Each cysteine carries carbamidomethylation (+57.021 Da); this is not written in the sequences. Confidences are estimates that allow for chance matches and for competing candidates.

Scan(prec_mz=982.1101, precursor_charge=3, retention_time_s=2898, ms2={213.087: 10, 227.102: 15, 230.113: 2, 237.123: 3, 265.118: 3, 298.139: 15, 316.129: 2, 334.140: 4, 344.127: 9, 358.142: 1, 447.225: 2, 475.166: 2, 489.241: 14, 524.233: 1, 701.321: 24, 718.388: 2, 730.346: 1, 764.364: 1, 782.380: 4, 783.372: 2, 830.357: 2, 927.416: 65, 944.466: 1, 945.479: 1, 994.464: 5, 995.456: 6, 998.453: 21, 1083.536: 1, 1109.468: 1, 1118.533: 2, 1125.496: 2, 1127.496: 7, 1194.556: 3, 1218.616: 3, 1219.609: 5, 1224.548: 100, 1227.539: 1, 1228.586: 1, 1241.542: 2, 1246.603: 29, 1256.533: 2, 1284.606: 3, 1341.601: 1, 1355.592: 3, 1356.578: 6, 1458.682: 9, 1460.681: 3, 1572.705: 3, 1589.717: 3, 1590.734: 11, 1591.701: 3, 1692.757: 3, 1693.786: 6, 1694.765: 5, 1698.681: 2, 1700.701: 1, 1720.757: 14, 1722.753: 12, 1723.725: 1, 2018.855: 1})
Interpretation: YTSLPRPESSQPDMMPEAPEPDQGER, probability 0.99
Mods: none
Formula: C123H190N34O46S2
Monoisotopic mass: 2943.3015 Da
Error: +2.4 ppm
Share of listed intensity explained: 78%
Cleavages seen: 13 of 25
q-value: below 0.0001
Species: Sordaria macrospora
Observed mass: 2943.308 Da
Annotated peaks:
y4: 489.241
y6: 701.321
y7: 830.357
y8: 927.416
y9: 998.453
y10: 1127.496
y11: 1224.548
y12: 1355.592
b2: 265.118
b6: 718.388
b10: 1118.533
b11: 1246.603
b13: 1458.682
b14: 1589.717
b15: 1720.757
b3-H2O: 334.140
b4-H2O: 447.225
b11-H2O: 1228.586
b14-NH3: 1572.705
a2: 237.123
a11: 1218.616
internal PD: 213.087
internal PE: 227.102
internal PEA: 298.139
internal PDM: 344.127
internal MPE: 358.142
internal PDMM: 475.166
internal PEAPE: 524.233

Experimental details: organism=Sordaria macrospora. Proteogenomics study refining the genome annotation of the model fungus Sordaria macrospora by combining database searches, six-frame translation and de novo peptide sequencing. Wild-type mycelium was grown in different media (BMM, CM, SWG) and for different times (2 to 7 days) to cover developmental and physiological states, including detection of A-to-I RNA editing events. Experimental condition: strain: R19027 (wild type); genotype: wild type; genome: PRJNA391581; material: mycelium; time: 7 days; medium: BMM liquid medium; method: trypsin digestion, pH 8. Digest: trypsin.